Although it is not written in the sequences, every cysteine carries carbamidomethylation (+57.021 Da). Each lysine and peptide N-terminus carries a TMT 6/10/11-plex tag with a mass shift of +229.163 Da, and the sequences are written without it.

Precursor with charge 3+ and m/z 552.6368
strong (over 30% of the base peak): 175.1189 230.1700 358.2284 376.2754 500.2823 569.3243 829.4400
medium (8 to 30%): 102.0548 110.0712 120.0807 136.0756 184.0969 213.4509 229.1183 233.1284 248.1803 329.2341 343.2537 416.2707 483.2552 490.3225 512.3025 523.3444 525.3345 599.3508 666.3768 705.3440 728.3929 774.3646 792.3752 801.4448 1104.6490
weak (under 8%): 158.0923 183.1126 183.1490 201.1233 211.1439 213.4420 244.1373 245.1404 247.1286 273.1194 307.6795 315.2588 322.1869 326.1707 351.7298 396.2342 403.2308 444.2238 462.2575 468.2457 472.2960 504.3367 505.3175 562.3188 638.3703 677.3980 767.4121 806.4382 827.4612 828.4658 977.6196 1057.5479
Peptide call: QPGGPYVEVPLDR - 99%
Mods: only the fixed ones
Molecular formula: C72[13C]4H119N18[15N]O22
Intensity explained: 61%
Cleavages seen: 10 of 12
Labelled peaks: 102.0548 E immonium | 136.0756 Y immonium | 158.0923 y1-NH3 | 175.1189 y1 | 183.1490 PL-CO internal | 201.1233 VE-CO internal | 211.1439 PL internal | 229.1183 VE internal | 230.1700 whole tag | 273.1194 y2-NH3 | 326.1707 EVP internal | 358.2284 b1 | 403.2308 y3 | 483.2552 y4-NH3 | 500.2823 y4 | 512.3025 b3 | 569.3243 b4 | 599.3508 y5 | 666.3768 b5 | 728.3929 y6 | 801.4448 a6 | 827.4612 y7 | 829.4400 b6 | 1057.5479 b8

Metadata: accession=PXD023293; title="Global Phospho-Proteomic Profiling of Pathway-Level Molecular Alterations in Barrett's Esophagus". The sample is from Homo sapiens. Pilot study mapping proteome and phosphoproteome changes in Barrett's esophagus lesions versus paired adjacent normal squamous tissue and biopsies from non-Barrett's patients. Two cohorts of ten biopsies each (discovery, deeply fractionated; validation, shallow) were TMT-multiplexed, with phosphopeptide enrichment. Sample conditions: material: esophageal biopsy; multiplexed: Barrett's esophagus, paired adjacent normal and non-Barrett's control biopsies. The digesting enzyme was trypsin. Source instrument: Q Exactive HF-X. Where isotope peaks gave a fragment's charge, it was converted to its singly charged m/z.